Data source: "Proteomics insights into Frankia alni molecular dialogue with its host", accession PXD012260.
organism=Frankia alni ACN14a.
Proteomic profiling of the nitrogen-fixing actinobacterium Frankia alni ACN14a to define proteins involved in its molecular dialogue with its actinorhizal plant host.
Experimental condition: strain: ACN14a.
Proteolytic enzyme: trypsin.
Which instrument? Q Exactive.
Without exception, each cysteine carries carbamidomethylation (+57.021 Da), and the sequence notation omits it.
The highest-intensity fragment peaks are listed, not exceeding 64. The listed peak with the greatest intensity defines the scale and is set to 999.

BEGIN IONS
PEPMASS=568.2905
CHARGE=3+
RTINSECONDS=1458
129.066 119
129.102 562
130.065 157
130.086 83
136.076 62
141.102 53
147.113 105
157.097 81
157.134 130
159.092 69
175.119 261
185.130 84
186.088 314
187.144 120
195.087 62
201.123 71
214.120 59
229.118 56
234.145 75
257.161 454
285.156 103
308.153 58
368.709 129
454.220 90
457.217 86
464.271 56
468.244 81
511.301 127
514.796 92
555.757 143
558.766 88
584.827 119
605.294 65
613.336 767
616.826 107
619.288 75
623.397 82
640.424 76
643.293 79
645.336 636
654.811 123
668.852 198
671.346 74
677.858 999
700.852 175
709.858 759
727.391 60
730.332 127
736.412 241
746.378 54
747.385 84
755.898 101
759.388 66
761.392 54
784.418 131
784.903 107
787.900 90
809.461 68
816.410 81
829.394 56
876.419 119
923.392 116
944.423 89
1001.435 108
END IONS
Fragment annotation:
- 175.119: y1
- 640.424: y5
- 464.271: y8^2+
- 514.796: y9^2+
- 616.826: y11^2+
- 645.336: y12^2+
- 709.858: y13^2+
- 759.388: y14^2+
- 787.900: y15^2+
- 816.410: y16^2+
- 129.066: b2
- 186.088: b3
- 285.156: b4
- 257.161: y2-NH3
- 623.397: y5-NH3
- 809.461: y7-NH3
- 584.827: y11-CH4SO^2+
- 613.336: y12-CH4SO^2+
- 677.858: y13-CH4SO^2+
- 700.852: y13-H2O^2+
- 727.391: y14-CH4SO^2+
- 755.898: y15-CH4SO^2+
- 784.418: y16-CH4SO^2+
- 214.120: int. GGV
Candidates, best first: {"AGGVEGGM[+15.9949]TTGEPLRVR": "99%"}
Formula: C69H119N23O25S
Monoisotopic mass: 1701.8468 Da
Precursor error: +1.7 ppm
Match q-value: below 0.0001
Observed mass: 1701.850 Da
Order taken from the database: G7-M8, T10-E12, P13-V16
Further peaks fit a co-eluting peptide: GRENWSVDGHVAYSK, 3+, precursor 568.94. Ions: y1 147.113, y2 234.145, b4 457.217, y4 468.244, b5 643.293, b6 730.332, y7 761.392, b7 829.394, y8 876.419, b8 944.423